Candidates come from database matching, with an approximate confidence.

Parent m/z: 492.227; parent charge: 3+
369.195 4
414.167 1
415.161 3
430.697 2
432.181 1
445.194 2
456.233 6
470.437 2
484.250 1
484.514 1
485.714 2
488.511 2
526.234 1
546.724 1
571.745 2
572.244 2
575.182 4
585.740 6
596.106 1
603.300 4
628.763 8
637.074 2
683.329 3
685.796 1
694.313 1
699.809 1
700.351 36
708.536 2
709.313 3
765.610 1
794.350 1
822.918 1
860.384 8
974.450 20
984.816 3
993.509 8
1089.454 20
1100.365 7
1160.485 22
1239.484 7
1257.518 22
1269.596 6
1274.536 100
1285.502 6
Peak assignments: 369.195 y(2) | 430.697 y(6)++ | 456.233 y(3) | 571.745 y(9)-H2O++ | 572.244 y(9)-NH3++ | 603.300 y(4) | 628.763 y(10)-H2O++ | 683.329 y(5)-NH3 | 685.796 y(11)-NH3++ | 694.313 y(11)++ | 700.351 y(5) | 860.384 y(6) | 1089.454 y(8) | 1160.485 y(9) | 1257.518 y(10)-NH3 | 1274.536 y(10)
Candidates:
1. SINADNC(cam)PFSH(cam)R, probability 75%

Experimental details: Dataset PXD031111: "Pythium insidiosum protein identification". Taxonomy: Pythium sp. PV So7. Experimental condition: strain: Pi-S; material: cell-free culture filtrate; medium: Sabouraud dextrose broth; time: 7 days; treatment: 37 °C (body temperature). Digestion enzyme: trypsin. Spectra from Bruker Daltonics micrOTOF series.